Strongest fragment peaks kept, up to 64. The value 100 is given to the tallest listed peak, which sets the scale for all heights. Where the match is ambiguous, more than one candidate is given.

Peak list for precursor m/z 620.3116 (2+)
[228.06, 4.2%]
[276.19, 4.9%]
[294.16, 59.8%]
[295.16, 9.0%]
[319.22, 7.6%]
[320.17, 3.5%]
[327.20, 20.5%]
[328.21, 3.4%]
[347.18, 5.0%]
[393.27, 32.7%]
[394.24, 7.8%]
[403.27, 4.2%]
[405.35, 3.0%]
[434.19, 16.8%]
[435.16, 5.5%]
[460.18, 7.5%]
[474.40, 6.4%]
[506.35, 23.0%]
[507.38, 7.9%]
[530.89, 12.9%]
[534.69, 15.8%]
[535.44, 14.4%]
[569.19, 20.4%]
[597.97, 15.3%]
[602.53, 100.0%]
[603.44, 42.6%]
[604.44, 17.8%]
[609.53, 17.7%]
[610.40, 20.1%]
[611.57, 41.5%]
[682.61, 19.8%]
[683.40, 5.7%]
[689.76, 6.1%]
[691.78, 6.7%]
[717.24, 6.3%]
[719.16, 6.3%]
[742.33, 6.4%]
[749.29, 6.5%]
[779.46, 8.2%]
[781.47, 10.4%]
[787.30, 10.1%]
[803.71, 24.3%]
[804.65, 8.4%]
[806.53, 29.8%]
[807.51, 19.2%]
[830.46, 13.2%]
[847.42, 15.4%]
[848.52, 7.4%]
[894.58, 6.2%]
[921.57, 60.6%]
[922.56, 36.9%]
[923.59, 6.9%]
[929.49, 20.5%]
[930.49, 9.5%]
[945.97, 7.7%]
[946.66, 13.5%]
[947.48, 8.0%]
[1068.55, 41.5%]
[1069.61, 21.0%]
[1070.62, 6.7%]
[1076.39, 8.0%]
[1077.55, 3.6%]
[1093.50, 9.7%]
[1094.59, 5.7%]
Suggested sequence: (cam)-GGFDWNLVFK
How sure: low
Precursor neutral mass: 1238.609 Da
Annotation: 276.19 (y2-H2O), 294.16 (y2), 319.22 (b3), 393.27 (y3), 394.24 (y3 13C), 434.19 (b4), 435.16 (b4 13C), 506.35 (y4), 507.38 (y4 13C), 611.57 (precursor-H2O 2+), 717.24 (b6-NH3), 806.53 (y6), 807.51 (y6 13C), 830.46 (b7-NH3), 847.42 (b7), 848.52 (b7 13C), 921.57 (y7), 922.56 (y7 13C), 929.49 (b8-NH3), 930.49 (b8-NH3 13C), 1068.55 (y8), 1069.61 (y8 13C), 1093.50 (b9), 1094.59 (b9 13C)

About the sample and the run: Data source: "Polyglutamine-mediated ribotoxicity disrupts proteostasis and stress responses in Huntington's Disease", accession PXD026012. Species listed for the study: Homo sapiens and Mus musculus. Sample details: method: CID, ion trap MS/MS peak list (MaxQuant). Digest: trypsin. Expect fragment mass errors of up to 0.5 m/z.